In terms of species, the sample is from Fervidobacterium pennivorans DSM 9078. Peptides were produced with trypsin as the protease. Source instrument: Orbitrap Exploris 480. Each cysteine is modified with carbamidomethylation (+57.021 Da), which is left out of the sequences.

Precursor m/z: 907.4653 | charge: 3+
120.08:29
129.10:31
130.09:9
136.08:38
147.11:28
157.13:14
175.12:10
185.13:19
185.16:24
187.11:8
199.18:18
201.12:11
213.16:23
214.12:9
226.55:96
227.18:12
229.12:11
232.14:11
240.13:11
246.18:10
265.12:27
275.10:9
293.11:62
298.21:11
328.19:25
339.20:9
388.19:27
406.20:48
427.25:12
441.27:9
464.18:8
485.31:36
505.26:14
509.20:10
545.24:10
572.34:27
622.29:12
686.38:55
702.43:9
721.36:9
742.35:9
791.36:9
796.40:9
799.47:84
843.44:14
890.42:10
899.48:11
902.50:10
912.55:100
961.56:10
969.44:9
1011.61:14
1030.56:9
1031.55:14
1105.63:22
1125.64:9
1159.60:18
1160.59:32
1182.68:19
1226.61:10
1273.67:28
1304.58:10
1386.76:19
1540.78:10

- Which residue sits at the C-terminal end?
  Lysine, K.

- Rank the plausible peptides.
  - EYLVSFGGDVLDDQGNVIINSPAAVK (near certain)

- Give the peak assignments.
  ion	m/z
y9	912.55
y8	799.47
b2	293.11
y7	686.38
b3	406.20
immonium Y	136.08
y5	485.31
y1-H2O	129.10
immonium F	120.08
y1	147.11
b3-H2O	388.19
y6	572.34
a2	265.12
int DVL	328.19
int LV-CO	185.16
int LV	213.16
y12	1182.68
int II-CO	199.18
y10	1011.61
b4	505.26
int II	227.18
int PAA	240.13
int LD	229.12
int LD-CO	201.12
y2	246.18
y15	1540.78
y11	1125.64
int NV	214.12
b6-H2O	721.36
b2-H2O	275.10
int PAAV	339.20
y1-NH3	130.09
int VS	187.11

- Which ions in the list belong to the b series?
  b2, b3 and b4.

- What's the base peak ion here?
  At m/z 912.55 the ion is y9, which denotes the last 9 residues (IINSPAAVK), charge 1+.